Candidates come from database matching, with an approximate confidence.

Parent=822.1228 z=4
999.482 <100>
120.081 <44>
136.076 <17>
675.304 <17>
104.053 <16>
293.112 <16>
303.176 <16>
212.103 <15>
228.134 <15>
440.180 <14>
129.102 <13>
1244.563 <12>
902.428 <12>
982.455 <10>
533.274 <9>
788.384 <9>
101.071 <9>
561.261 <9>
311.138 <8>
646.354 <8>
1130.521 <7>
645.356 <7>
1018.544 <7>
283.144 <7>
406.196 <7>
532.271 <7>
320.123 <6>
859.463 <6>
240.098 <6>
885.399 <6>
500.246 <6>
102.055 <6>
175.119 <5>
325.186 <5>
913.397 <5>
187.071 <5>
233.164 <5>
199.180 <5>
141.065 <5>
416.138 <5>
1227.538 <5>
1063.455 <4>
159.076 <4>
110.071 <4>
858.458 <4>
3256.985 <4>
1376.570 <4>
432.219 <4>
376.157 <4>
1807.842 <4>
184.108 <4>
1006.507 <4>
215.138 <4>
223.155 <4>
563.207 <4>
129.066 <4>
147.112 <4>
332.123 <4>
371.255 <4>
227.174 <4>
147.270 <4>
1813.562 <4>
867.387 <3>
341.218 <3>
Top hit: ADNN[+0.9840]FNKEQQN[+0.9840]AFYEILNMPNLNEEQR
Probability: 0.20
Also possible: ADN[+0.9840]NFNKEQQN[+0.9840]AFYEILNMPNLNEEQR, 0.20; ADNN[+0.9840]FN[+0.9840]KEQQNAFYEILNMPNLNEEQR, 0.15; ADN[+0.9840]NFN[+0.9840]KEQQNAFYEILNMPNLNEEQR, 0.10
These differ only in where the modification sits.
Observed mass: 3284.462 Da
Peak labels (best match): 175.119 = y(1) | 303.176 = y(2) | 432.219 = y(3) | 561.261 = y(4) | 675.304 = y(5) | 788.384 = y(6) | 902.428 = y(7) | 999.482 = y(8) | 500.246 = y(8)²⁺ | 1130.521 = y(9) | 1244.563 = y(10) | 187.071 = b(2) | 416.138 = b(4) | 563.207 = b(5) | 1376.570 = b(12) | 885.399 = y(7)-NH3 | 982.455 = y(8)-NH3 | 1227.538 = y(10)-NH3 | 159.076 = a(2) | 184.108 = internal PN-CO | 199.180 = internal IL-CO | 212.103 = internal PN | 227.174 = internal IL | 228.134 = internal LN | 283.144 = internal FY-CO | 293.112 = internal YE | 311.138 = internal FY | 325.186 = internal PNL | 341.218 = internal ILN | 406.196 = internal YEI | 440.180 = internal FYE | 101.071 = imm Q | 102.055 = imm E | 104.053 = imm M | 120.081 = imm F | 136.076 = imm Y

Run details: Sample from Mus musculus. Sample details: strain: Fh1fl/fl cell line; material: cells; genotype: wild type (Fh1 floxed); treatment: normal IgG pull-down; time: 48 hours culture; extract: RIME immunoprecipitation, on-bead tryptic digest. Protein digestion was performed with trypsin. Recorded with HCD fragmentation (instrument: Q Exactive HF).